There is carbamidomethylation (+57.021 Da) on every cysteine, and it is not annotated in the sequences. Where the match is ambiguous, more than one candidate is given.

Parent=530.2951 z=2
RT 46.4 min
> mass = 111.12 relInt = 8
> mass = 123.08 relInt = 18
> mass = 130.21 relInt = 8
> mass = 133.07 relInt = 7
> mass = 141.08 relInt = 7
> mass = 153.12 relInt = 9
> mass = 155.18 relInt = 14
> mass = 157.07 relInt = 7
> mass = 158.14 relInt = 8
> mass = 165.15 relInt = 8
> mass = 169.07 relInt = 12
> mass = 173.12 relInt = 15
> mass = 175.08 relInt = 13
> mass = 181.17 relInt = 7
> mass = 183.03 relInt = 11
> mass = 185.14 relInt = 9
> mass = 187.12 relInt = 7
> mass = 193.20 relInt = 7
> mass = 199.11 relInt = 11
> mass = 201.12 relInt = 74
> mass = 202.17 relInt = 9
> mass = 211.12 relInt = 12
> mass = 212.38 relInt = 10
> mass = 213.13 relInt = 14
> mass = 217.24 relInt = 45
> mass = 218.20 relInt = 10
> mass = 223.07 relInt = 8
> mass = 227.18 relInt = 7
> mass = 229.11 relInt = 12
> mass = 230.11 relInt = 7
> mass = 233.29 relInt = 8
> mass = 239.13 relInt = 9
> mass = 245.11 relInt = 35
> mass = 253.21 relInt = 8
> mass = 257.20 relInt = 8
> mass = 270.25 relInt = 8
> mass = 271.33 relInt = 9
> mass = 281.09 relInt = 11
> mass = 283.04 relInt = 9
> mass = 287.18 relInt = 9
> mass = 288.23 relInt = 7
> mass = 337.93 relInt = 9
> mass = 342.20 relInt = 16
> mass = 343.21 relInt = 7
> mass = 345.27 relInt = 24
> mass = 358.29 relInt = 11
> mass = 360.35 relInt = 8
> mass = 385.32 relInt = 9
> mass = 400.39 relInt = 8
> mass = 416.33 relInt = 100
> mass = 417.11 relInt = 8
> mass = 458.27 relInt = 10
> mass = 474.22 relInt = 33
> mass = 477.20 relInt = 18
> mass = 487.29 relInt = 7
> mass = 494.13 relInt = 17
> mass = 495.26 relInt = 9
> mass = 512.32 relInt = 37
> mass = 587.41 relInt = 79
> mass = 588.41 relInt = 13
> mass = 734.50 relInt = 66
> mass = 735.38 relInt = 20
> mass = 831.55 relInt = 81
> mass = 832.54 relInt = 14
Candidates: {"DIPFLEGIR": 0.99}
Modifications: none | Bonds covered: 7 of 8 | Order not shown by the fragments: D1-I2
Fragment ions: 175.08 y1, 288.23 y2, 345.27 y3, 474.22 y4, 587.41 y5, 734.50 y6, 831.55 y7, 416.33 y7²⁺, 229.11 b2, 157.07 y1-H2O, 158.14 y1-NH3, 270.25 y2-H2O, 211.12 b2-H2O, 201.12 a2, 588.41 y5 M+1, 735.38 y6 M+1, 832.54 y7 M+1

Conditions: Species: Buchnera aphidicola str. APS (Acyrthosiphon pisum). Digestion enzyme: trypsin. Instrument used: Orbitrap Fusion. Fragment masses are of low resolution, good to about 0.5 m/z.